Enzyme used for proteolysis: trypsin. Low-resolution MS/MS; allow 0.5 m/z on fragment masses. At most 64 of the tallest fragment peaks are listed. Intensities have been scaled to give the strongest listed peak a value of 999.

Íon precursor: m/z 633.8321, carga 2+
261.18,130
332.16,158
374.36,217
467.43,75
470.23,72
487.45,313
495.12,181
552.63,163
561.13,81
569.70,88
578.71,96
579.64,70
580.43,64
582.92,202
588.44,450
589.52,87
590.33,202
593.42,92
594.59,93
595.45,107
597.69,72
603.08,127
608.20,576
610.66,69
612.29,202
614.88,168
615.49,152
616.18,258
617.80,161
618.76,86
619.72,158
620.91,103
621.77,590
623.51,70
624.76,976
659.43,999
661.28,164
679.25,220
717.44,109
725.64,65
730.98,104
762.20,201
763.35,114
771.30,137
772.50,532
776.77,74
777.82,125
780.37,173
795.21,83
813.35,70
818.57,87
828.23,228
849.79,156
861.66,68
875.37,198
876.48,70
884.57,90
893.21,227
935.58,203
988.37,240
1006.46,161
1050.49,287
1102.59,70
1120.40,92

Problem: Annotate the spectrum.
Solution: 261.18 [y2]; 332.16 [b3]; 374.36 [y3]; 467.43 [a4]; 470.23 [y4-NH3]; 487.45 [y4]; 495.12 [b4]; 588.44 [y5]; 589.52 [y5 iso1]; 590.33 [b5-H2O]; 608.20 [b5]; 624.76 [parent-H2O 2+]; 659.43 [y6]; 661.28 [b6-H2O]; 679.25 [b6]; 762.20 [b7-H2O]; 763.35 [b7-H2O iso1]; 772.50 [y7]; 780.37 [b7]; 875.37 [b8-H2O]; 876.48 [b8-H2O iso1]; 935.58 [y8]; 988.37 [b9-H2O]; 1006.46 [b9]; 1050.49 [y9]; 1102.59 [b10-H2O]; 1120.40 [b10]

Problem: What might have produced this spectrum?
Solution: TDDYLATIINK 0.99

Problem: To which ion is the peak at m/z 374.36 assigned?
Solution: m/z 374.36 is labelled y3, which refers to the last 3 residues (INK), charge 1+.